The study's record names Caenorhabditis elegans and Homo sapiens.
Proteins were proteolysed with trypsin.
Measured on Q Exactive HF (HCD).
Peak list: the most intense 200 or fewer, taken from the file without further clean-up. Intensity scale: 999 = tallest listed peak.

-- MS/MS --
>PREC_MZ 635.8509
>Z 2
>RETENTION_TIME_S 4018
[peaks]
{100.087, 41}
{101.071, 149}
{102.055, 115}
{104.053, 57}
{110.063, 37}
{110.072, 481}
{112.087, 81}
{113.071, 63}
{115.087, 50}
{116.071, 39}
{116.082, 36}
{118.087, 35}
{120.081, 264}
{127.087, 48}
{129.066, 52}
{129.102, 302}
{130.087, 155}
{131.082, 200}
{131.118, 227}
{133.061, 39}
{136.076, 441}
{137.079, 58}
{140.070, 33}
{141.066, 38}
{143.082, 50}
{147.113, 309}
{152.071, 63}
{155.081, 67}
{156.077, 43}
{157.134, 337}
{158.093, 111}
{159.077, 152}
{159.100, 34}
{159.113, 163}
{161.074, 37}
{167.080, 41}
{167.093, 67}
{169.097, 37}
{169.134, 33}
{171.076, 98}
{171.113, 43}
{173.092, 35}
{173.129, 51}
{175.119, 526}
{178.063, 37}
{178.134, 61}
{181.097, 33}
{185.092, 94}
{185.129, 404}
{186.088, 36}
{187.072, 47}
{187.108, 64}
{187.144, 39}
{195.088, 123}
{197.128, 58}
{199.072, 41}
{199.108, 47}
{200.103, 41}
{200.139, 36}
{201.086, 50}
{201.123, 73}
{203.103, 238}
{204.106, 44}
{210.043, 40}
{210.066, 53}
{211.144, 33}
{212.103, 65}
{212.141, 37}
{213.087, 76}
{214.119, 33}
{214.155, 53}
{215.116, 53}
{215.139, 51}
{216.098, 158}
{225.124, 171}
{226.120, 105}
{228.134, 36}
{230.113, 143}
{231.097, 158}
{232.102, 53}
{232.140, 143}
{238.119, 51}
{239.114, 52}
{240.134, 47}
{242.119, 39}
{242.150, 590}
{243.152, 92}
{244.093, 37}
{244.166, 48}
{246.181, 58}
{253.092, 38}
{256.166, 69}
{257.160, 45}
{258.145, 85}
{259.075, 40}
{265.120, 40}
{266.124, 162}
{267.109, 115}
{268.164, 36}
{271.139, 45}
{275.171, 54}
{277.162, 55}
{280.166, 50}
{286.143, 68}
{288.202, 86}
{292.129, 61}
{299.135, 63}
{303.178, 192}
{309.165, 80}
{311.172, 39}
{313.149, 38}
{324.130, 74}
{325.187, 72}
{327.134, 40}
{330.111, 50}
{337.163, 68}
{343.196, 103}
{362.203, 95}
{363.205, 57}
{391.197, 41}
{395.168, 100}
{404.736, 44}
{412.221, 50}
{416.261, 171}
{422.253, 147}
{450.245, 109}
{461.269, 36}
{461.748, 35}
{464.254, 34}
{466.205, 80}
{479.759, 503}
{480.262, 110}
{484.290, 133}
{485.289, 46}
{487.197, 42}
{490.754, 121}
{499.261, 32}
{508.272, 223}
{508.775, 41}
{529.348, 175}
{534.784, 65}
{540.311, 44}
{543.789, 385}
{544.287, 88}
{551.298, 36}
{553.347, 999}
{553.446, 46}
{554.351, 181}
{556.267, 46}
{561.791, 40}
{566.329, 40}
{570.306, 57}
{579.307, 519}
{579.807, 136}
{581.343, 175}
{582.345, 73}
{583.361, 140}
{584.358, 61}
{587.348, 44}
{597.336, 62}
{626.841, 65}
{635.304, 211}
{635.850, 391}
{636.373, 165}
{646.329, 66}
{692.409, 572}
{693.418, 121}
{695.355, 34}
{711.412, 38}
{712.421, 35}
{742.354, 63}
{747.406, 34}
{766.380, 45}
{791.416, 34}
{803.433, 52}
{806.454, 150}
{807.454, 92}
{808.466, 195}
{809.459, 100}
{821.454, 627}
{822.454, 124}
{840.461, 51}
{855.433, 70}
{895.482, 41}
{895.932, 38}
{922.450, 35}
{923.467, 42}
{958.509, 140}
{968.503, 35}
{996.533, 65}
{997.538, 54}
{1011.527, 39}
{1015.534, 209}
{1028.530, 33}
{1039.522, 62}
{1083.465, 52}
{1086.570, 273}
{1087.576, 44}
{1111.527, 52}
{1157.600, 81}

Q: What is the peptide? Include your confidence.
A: IAAGHEYLLAGR (very strong)

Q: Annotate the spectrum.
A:
175.119 y1
232.140 y2
303.178 y3
416.261 y4
529.348 y5
692.409 y6
821.454 y7
958.509 y8
479.759 y8++
1015.534 y9
508.272 y9++
1086.570 y10
543.789 y10++
1157.600 y11
579.307 y11++
185.129 b2
256.166 b3
450.245 b5
742.354 b7
855.433 b8
158.093 y1-NH3
215.116 y2-NH3
803.433 y7-H2O
499.261 y9-H2O++
534.784 y10-H2O++
570.306 y11-H2O++
157.134 a2
422.253 a5
626.841 precursor-H2O++
635.850 precursor++
101.071 int(AG-CO)
115.087 int(AA-CO)
129.066 int(AG)
143.082 int(AA)
167.093 int(GH-CO)
195.088 int(GH)
200.103 int(AAG)
239.114 int(HE-CO)
242.150 int(LAG)
266.124 int(AGH)
267.109 int(HE)
324.130 int(GHE)
337.163 int(AAGH)
395.168 int(AGHE)
487.197 int(GHEY)
102.055 imm. E
110.072 imm. H
112.087 imm. R-NH3
136.076 imm. Y
137.079 imm. Y iso1
243.152 int(LAG) iso1
480.262 y8++ iso1
508.775 y9++ iso1
544.287 y10++ iso1
579.807 y11++ iso1
693.418 y6 iso1
822.454 y7 iso1
1087.576 y10 iso1

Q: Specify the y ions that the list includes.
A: y1, y2, y3, y4, y5, y6, y7, y8, y9, y10 and y11.

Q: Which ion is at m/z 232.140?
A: m/z 232.140 represents y2, namely the last 2 residues (GR), charge 1+.

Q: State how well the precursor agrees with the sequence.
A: Compared with the calculated m/z (635.8488), the error amounts to +3.4 ppm.

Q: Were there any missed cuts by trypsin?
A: Zero missed sites.